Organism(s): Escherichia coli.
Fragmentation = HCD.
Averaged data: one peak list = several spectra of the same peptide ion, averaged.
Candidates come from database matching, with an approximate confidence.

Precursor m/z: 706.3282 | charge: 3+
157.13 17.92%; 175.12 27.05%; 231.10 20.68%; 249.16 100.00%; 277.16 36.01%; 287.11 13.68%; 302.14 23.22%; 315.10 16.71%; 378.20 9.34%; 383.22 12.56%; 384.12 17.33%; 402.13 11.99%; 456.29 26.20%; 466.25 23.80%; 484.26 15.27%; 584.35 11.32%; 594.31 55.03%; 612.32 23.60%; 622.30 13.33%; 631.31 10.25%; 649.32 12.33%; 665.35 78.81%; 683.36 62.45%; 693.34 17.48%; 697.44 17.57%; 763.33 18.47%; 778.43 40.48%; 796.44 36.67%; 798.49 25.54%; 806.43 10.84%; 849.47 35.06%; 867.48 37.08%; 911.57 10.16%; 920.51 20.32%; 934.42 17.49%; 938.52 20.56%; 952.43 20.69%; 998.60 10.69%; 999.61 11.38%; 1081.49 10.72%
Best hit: LYTEAATS[+79.9663]DFAALAQTAHR (tentative, 60%); or LYTEAAT[+79.9663]SDFAALAQTAHR (speculative, 25%); or LYTEAATSDFAALAQT[+79.9663]AHR (speculative, 5%)
The fragments leave the site open.
Organism: Escherichia coli
Peaks accounted for, taking the likeliest candidate: y1 at 175.12 | internal TE at 231.10 | a2 at 249.16 | b2 at 277.16 | internal TEA at 302.14 | b3 at 378.20 | y3 at 383.22 | y4-H2O at 466.25 | y4 at 484.26 | y5-H2O at 594.31 | y5 at 612.32 | b6-H2O at 631.31 | b6 at 649.32 | y6-H2O at 665.35 | y6 at 683.36 | y7-H2O at 778.43 | y7 at 796.44 | y8-H2O at 849.47 | y8 at 867.48 | y9-H2O at 920.51 | b9-H3PO4 at 934.42 | y9 at 938.52 | b10-H3PO4 at 1081.49